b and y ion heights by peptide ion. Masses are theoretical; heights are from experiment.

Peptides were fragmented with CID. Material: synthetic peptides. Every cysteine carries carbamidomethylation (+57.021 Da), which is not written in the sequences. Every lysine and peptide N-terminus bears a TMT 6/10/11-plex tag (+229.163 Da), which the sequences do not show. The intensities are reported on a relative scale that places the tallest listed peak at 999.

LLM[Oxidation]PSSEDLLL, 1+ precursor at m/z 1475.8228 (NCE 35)
456.338 70 b2
603.374 170 b3
787.459 40 b5
873.456 120 y8
874.491 50 b6
1003.533 130 b7
1020.492 30 y9
1118.560 599 b8
1133.576 20 y10
1231.644 500 b9
1344.728 999 b10

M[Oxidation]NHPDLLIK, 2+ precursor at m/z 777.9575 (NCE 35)
376.276 599 y1
489.360 200 y2
628.307 599 b3
715.528 799 y4
840.387 400 b5
927.608 999 y6
1179.639 400 b8

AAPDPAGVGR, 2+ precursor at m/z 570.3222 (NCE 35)
175.119 9 y1
230.137 18 y5^2
301.207 44 b1
372.244 79 b2
388.230 18 y4
556.320 999 y6
584.324 876 b4
768.400 35 y8
809.435 9 b7
839.437 18 y9
965.525 9 b9

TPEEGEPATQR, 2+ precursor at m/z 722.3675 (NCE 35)
303.178 160 y2
331.218 390 b1
404.225 20 y3
475.262 10 y4
557.313 190 b3
572.315 829 y5
686.356 270 b4
701.358 90 y6
743.377 60 b5
758.379 290 y7
872.420 729 b6
887.422 200 y8
1016.464 30 y9
1040.510 80 b8
1113.517 999 y10
1141.557 30 b9
1269.616 70 b10

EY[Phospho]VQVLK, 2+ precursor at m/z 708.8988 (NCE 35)
358.747 10 y4^2
359.213 270 b1
376.276 999 y1
489.360 959 y2
529.796 30 y6^2
588.428 340 y3
602.242 290 b2
701.311 769 b3
716.487 220 y4
815.555 260 y5
829.369 480 b4
928.438 779 b5
1041.522 859 b6
1058.585 260 y6

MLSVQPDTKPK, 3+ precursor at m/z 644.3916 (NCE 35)
361.211 60 b1
376.276 20 y1
415.797 20 y3^2
466.321 999 y4^2
473.328 220 y2
474.295 110 b2
561.327 70 b3
572.361 150 y6^2
660.395 50 b4
685.924 30 y8^2
729.923 190 b9^2
778.450 10 b10^2
785.982 100 y10^2
788.454 170 b5
931.634 20 y4
1000.534 240 b7
1143.714 50 y6

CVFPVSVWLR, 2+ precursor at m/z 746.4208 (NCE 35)
288.203 20 y2
390.201 669 b1
474.282 100 y3
489.269 559 b2
502.290 10 y8^2
551.824 20 y9^2
573.351 60 y4
636.338 879 b3
660.383 160 y5
733.390 80 b4
759.451 50 y6
832.459 220 b5
856.504 999 y7
919.491 200 b6
1003.572 749 y8
1018.559 410 b7
1102.641 440 y9
1204.639 140 b8
1317.723 160 b9

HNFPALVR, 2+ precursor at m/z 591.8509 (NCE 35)
175.119 230 y1
274.187 40 y2
363.200 120 b4^2
367.229 360 b1
387.271 40 y3
398.719 490 b5^2
455.261 450 b6^2
458.309 30 y4
481.272 360 b2
504.795 170 b7^2
555.361 490 y5
628.340 669 b3
702.430 370 y6
725.393 40 b4
796.430 300 b5
816.473 999 y7
909.514 509 b6
1008.583 719 b7

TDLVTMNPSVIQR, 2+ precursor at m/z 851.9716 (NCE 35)
303.178 50 y2
331.218 90 b1
416.262 50 y3
446.245 999 b2
515.330 30 y4
559.329 490 b3
572.811 20 y10^2
602.362 30 y5
658.397 509 b4
686.866 10 y12^2
699.415 460 y6
759.445 260 b5
813.458 340 y7
890.485 240 b6
944.498 280 y8
1004.528 599 b7
1045.546 799 y9
1101.581 20 b8
1144.614 450 y10
1188.613 60 b9
1257.698 899 y11
1287.682 80 b10
1372.725 190 y12
1400.766 80 b11
1528.824 80 b12

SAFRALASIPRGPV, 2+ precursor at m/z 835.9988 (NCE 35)
272.160 24 y3
317.202 96 b1
388.239 132 b2
428.262 24 y4
473.787 36 b7^2
490.798 36 y10^2
517.303 205 b8^2
525.314 433 y5
535.308 144 b3
568.849 24 y11^2
573.845 169 b9^2
622.372 169 b10^2
638.398 144 y6
642.383 48 y12^2
677.901 313 y13^2
691.409 782 b4
700.422 842 b11^2
725.430 229 y7
728.933 253 b12^2
762.446 96 b5
777.459 385 b13^2
796.468 265 y8
875.530 84 b6
909.552 253 y9
946.567 169 b7
980.589 614 y10
1033.599 361 b8
1136.690 24 y11
1146.683 999 b9
1243.736 48 b10
1283.758 12 y12
1354.795 36 y13
1399.837 24 b11
1456.859 12 b12

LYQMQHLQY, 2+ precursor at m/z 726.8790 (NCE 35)
310.140 20 y2
343.254 20 b1
423.224 10 y3
506.318 10 b2
515.771 240 b6^2
560.283 50 y4
572.313 480 b7^2
634.376 30 b3
636.342 999 b8^2
688.341 10 y5
765.417 40 b4
893.475 170 b5
1030.534 100 b6
1110.504 10 y8
1143.618 110 b7

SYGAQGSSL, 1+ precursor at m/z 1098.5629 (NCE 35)
317.202 50 b1
480.266 280 b2
491.246 20 y5
537.287 350 b3
562.283 20 y6
608.324 529 b4
736.383 999 b5
782.368 120 y8
793.404 519 b6
880.436 799 b7
967.468 659 b8

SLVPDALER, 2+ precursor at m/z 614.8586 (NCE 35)
175.119 20 y1
317.202 70 b1
400.219 20 y7^2
430.286 180 b2
488.283 999 y4
529.355 430 b3
700.362 220 y6
741.434 819 b5
799.431 80 y7
812.472 110 b6
912.515 70 y8
925.556 70 b7
1054.598 150 b8

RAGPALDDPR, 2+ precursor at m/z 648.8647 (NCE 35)
272.172 589 y2
387.199 20 y3
910.531 60 b7
911.458 20 y9
1025.558 999 b8